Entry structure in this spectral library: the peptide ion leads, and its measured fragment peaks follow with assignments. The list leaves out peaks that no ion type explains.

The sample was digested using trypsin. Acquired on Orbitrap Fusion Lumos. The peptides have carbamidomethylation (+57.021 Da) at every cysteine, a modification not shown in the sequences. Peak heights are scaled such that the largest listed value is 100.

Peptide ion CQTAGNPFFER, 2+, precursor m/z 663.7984
1038.498 , 100 [y9]
695.349 , 59 [y5]
866.413 , 54 [y7]
937.450 , 51 [y8]
120.081 , 40 [immonium F]
175.119 , 39 [y1]
133.043 , 36 [a1]
289.095 , 28 [b2]
390.139 , 22 [b3]
Confidence: high, 99%

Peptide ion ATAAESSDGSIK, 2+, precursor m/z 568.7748
693.339 , 100 [y7]
893.419 , 100 [y9]
822.382 , 98 [y8]
964.455 , 92 [y10]
226.118 , 75 [b3-H2O]
155.081 , 53 [b2-H2O]
145.097 , 47 [a2]
173.092 , 46 [b2]
404.249 , 35 [y4]
804.372 , 26 [y8-H2O]
606.307 , 25 [y6]
143.081 , 16 [int(AA)]
115.086 , 16 [int(AA-CO)]
244.129 , 14 [b3]
519.279 , 13 [y5]
147.113 , 11 [y1]
315.166 , 11 [b4]
201.086 , 10 [int(AE)]
946.444 , 9 [y10-H2O]
260.196 , 9 [y2]
438.211 , 8 [y9-H2O 2+]
272.123 , 8 [int(AAE)]
875.408 , 7 [y9-H2O]
347.226 , 6 [y3]
102.055 , 6 [immonium E]
675.329 , 6 [y7-H2O]
129.102 , 6 [y1-H2O]
Confidence: high, 99%

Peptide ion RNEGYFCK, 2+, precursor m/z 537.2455
1073.476 , 100 [prec]
767.345 , 62 [b6]
620.277 , 57 [b5]
739.350 , 55 [a6]
307.143 , 35 [y2]
120.081 , 29 [immonium F]
129.102 , 29 [y1-H2O]
133.043 , 28 [immonium C(cam)]
147.113 , 28 [y1]
927.370 , 19 [b7]
899.382 , 19 [a7]
592.281 , 17 [a5]
130.086 , 14 [y1-NH3]
457.213 , 12 [b4]
136.076 , 7 [immonium Y]
289.133 , 7 [y2-H2O]
454.212 , 7 [y3]
400.194 , 6 [b3]
290.118 , 6 [y2-NH3]
750.317 , 5 [b6-NH3]
528.238 , 3 [prec-H2O 2+]
603.256 , 3 [b5-NH3]
Confidence: high, 99%

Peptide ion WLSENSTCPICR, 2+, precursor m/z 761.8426
1223.510 , 100 [y10]
272.175 , 67 [a2]
1007.436 , 33 [y8]
545.286 , 28 [y4]
159.091 , 22 [immonium W]
893.397 , 21 [y7]
806.363 , 18 [y6]
705.315 , 17 [y5]
1136.481 , 15 [y9]
175.118 , 11 [y1]
1336.600 , 11 [y11]
1205.498 , 11 [y10-H2O]
300.169 , 10 [b2]
335.148 , 7 [y2]
528.261 , 6 [y4-NH3]
1118.468 , 5 [y9-H2O]
387.203 , 5 [b3]
Confidence: high, 99%

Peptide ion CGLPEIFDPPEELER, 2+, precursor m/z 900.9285
869.434 , 100 [y7]
227.102 , 17 [int(PE)]
218.059 , 14 [b2]
331.142 , 13 [b3]
1470.715 , 8 [y12]
340.186 , 7 [int(LPE)]
1131.523 , 6 [y9]
199.107 , 5 [int(PE-CO)]
602.279 , 4 [int(PEIFD)]
984.457 , 4 [y8]
175.118 , 4 [y1]
852.410 , 3 [y7-NH3]
303.148 , 2 [a3]
1244.606 , 2 [y10]
546.283 , 2 [y4]
190.064 , 2 [a2]
772.381 , 2 [y6]
851.430 , 2 [y7-H2O]
211.144 , 2 [int(LP)]
417.245 , 2 [y3]
Confidence: high, 99%

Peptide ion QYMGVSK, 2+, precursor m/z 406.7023
234.144 , 100 [y2]
390.234 , 82 [y4]
129.102 , 64 [y1-H2O]
104.053 , 56 [immonium M]
521.274 , 49 [y5]
147.113 , 44 [y1]
462.180 , 43 [b4-H2O]
136.076 , 41 [immonium Y]
274.118 , 33 [b2-H2O]
216.134 , 27 [y2-H2O]
130.086 , 27 [y1-NH3]
561.246 , 18 [b5-H2O]
264.134 , 17 [a2]
333.212 , 10 [y3]
101.071 , 9 [a1]
189.069 , 9 [int(MG)]
684.337 , 7 [y6]
288.137 , 6 [int(MGV)]
375.169 , 6 [int(MGVS)]
352.133 , 6 [int(YMG)]
244.130 , 6 [int(GVS)]
Confidence: high, 99%